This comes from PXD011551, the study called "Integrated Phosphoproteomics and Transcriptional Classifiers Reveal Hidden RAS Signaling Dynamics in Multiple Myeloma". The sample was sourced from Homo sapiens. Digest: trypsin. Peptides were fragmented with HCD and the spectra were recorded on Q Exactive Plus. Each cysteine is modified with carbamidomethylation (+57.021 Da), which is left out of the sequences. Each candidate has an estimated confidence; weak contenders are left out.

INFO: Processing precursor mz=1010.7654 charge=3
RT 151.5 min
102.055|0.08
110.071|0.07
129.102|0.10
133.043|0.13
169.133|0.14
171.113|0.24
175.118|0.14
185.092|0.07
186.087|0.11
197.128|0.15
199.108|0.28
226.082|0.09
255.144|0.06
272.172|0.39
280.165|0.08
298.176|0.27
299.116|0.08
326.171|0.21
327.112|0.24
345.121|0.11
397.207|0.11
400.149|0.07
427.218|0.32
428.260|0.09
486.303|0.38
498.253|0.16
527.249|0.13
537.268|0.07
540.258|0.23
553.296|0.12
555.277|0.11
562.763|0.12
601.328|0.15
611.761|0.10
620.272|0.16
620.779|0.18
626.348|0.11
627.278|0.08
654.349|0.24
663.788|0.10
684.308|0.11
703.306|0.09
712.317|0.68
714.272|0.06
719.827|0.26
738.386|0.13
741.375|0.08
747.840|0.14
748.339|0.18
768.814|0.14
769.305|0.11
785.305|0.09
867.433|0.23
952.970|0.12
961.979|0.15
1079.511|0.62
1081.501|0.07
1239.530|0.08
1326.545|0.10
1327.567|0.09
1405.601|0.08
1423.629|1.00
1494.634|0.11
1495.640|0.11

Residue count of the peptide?
It has 28 residues.

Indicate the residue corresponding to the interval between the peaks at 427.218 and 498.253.
The step is 71.035; alanine (A) has residue mass 71.037 and matches it.

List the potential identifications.
TPVEAGVSQS(+79.97)DAENAAPSCPDEHDTLPR
Assignment confidence: high, 90%
Alternative assignments: TPVEAGVS(+79.97)QSDAENAAPSCPDEHDTLPR (very low, 10%)
The site of the modification is ambiguous.

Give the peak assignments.
* 102.055 = Imm-E
* 110.071 = Imm-H
* 133.043 = Imm-C(cam)
* 169.133 = PV-CO internal
* 171.113 = a2
* 175.118 = y1
* 185.092 = PS internal
* 186.087 = NA internal
* 197.128 = PV internal
* 199.108 = b2
* 255.144 = y2-NH3
* 272.172 = y2
* 280.165 = b3-H2O
* 298.176 = b3
* 326.171 = PVE internal
* 327.112 = PSC-H2O internal
* 345.121 = PSC internal
* 397.207 = PVEA internal
* 427.218 = b4
* 486.303 = y4
* 498.253 = b5
* 537.268 = b6-H2O
* 540.258 = y9(2+)
* 553.296 = PVEAGV internal
* 555.277 = b6
* 601.328 = y5
* 611.761 = y10-NH3(2+)
* 620.272 = y10(2+)
* 620.779 = y10(2+) M+1
* 626.348 = a7
* 654.349 = b7
* 663.788 = y11(2+)
* 703.306 = y12-H2O(2+)
* 712.317 = y12(2+)
* 738.386 = y6
* 741.375 = b8
* 747.840 = y13(2+)
* 748.339 = y13(2+) M+1
* 867.433 = y7
* 1079.511 = y9
* 1239.530 = y10
* 1405.601 = y12-H2O
* 1423.629 = y12

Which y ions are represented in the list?
y1, y2, y4, y5, y6, y7, y9, y10, y11, y12 and y13.

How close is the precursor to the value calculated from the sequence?
The calculated m/z is 1010.7643, so the error is +1.1 ppm.

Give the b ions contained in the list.
b2, b3, b4, b5, b6, b7 and b8.